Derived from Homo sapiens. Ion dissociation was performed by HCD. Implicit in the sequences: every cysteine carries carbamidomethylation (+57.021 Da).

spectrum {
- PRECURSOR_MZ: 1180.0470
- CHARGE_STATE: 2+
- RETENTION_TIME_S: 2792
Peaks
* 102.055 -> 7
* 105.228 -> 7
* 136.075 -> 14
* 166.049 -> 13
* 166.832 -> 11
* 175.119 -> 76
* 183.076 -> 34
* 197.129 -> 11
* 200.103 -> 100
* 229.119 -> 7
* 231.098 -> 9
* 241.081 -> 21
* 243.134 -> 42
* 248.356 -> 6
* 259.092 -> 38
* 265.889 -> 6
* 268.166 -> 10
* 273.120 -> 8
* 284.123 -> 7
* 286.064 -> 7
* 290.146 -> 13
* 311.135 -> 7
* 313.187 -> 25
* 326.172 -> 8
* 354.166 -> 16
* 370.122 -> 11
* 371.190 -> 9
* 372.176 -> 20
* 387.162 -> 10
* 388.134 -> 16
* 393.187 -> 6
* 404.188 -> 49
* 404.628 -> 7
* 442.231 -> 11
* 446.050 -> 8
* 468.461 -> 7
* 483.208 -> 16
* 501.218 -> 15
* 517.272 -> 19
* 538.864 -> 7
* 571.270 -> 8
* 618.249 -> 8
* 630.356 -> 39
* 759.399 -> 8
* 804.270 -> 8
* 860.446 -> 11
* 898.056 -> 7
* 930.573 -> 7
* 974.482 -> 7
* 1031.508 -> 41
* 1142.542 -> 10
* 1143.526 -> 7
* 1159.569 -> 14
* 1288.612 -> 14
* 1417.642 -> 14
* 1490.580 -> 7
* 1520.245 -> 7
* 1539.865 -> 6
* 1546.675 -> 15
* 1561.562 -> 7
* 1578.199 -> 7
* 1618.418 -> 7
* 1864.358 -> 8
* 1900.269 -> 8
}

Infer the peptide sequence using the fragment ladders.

The precursor appears at m/z 1180.0470 with charge 2+; its neutral mass is 2358.079 Da.

The y ladder begins at 19.018 (water plus a proton) and is read from the C-terminus:
y1 175.119: +156.101 = R
y2 290.146: +115.027 = D
y3 404.188: +114.042 = N
y4 517.272: +113.084 = L/I
y5 630.356: +113.084 = L/I
y6 759.399: +129.043 = E
y7 860.446: +101.047 = T
y8 974.482: +114.036 = N
y9 1031.508: +57.026 = G
y10 1159.569: +128.061 = Q
y11 1288.612: +129.043 = E
y12 1417.642: +129.030 = E
From the final y ion to the full peptide (MH+): 941.44 = a gap, left open

b ladder as read from the N-terminus, with a proton (1.007) as the base:
b2 200.103: +199.096 = a gap consistent with A + Q
b3 313.187: +113.084 = L/I
b4 442.231: +129.044 = E
b5 571.270: +129.039 = E

Across the two ladders, b 571.270 to the complement of y 1417.642: 371.18 = a gap, left open

The steps fix [199.096 Da]LEE[371.18 Da]EEQGNTELLNDR, where a mass stands for residues that they leave open. Any L could be I.

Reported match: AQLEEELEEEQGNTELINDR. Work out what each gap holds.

AQ accounts for the 199.096 gap (calc. 199.096).
ELE accounts for the 371.18 gap (calc. 371.169).
The peptide's calculated mass is 2358.082 Da.

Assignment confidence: 0.99
Peak assignments:
- imm(E), 102.055
- y1, 175.119
- b2-17, 183.076
- b2, 200.103
- int. TE, 231.098
- int. EE-18, 241.081
- int. LE, 243.134
- int. EE, 259.092
- y2-17, 273.120
- y2, 290.146
- b3, 313.187
- int. LEE-18, 354.166
- int. EEE-18, 370.122
- int. QLE, 371.190
- int. LEE, 372.176
- y3-17, 387.162
- int. EEE, 388.134
- y3, 404.188
- b4, 442.231
- int. LEEE, 501.218
- y4, 517.272
- b5, 571.270
- y5, 630.356
- y6, 759.399
- y7, 860.446
- y8, 974.482
- y9, 1031.508
- y10-17, 1142.542
- y10, 1159.569
- y11, 1288.612
- y12, 1417.642